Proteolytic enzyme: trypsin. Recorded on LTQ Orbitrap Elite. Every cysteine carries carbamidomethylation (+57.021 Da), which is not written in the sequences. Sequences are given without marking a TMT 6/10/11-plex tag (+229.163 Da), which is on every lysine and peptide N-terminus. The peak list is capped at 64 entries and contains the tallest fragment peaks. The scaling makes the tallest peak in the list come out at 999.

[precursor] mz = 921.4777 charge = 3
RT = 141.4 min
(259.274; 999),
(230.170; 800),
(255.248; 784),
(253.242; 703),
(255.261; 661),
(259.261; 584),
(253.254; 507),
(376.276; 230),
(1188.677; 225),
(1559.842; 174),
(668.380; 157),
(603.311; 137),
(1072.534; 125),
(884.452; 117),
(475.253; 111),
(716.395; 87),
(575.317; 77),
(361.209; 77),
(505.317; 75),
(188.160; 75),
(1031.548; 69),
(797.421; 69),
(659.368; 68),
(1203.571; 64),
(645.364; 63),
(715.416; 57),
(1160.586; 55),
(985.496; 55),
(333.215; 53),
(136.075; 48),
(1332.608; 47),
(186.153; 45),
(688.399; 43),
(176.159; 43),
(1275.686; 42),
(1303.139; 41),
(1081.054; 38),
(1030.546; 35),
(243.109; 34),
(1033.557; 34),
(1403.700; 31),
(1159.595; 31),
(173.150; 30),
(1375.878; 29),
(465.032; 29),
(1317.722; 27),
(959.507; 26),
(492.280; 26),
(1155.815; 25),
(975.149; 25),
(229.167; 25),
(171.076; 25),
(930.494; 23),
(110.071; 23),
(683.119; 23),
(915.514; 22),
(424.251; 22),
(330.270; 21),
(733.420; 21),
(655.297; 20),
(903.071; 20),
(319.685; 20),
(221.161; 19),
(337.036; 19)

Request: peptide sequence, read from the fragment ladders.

At charge 3+, a precursor m/z of 921.4777 gives a neutral mass of 2761.411 Da.

Take water plus a proton (19.018) as the start and read the y series from the C-terminus:
y1 376.276: +357.258 = K(+229.16)
y2 505.317: +129.041 = E
y3 668.380: +163.063 = Y
y4 797.421: +129.041 = E
y5 884.452: +87.031 = S
y6 985.496: +101.044 = T
y7 1072.534: +87.038 = S
y8 1203.571: +131.037 = M
y9 1332.608: +129.037 = E
Remaining mass between the last y ion and MH+: 1429.81 = a gap that this step does not resolve

b ladder from the N-terminus, baseline proton = 1.007:
b1 361.209: +360.202 = M with the terminal +229.16
b2 475.253: +114.044 = N
b3 603.311: +128.058 = Q
b4 716.395: +113.084 = L/I
b6 1188.677: +472.282 = a gap, perhaps D + K(+229.16)
b7 1317.722: +129.045 = E
b9 1559.842: +242.120 = a gap, perhaps E + L/I, or N + Q

b 1317.722 plus y 1332.608 differs from the neutral mass plus two protons by 113.10 = L/I

Result: MNQL[gap 472.282]ELEMSTSEYEK, incomplete where a mass is shown. L = Leu or Ile.

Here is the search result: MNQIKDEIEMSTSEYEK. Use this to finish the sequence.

K(+229.16)D weighs 472.285, for the gap of 472.282.
Peptide mass: 2761.412 Da (calculated).

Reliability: 0.99
Assigned peaks:
136.075 → immonium Y
230.170 → tag ion
333.215 → a1
361.209 → b1
376.276 → y1
475.253 → b2
505.317 → y2
575.317 → a3
603.311 → b3
659.368 → b7^2
668.380 → y3
688.399 → a4
715.416 → int(IKDE)
716.395 → b4
797.421 → y4
884.452 → y5
985.496 → y6
1072.534 → y7
1188.677 → b6
1203.571 → y8
1317.722 → b7
1332.608 → y9
1559.842 → b9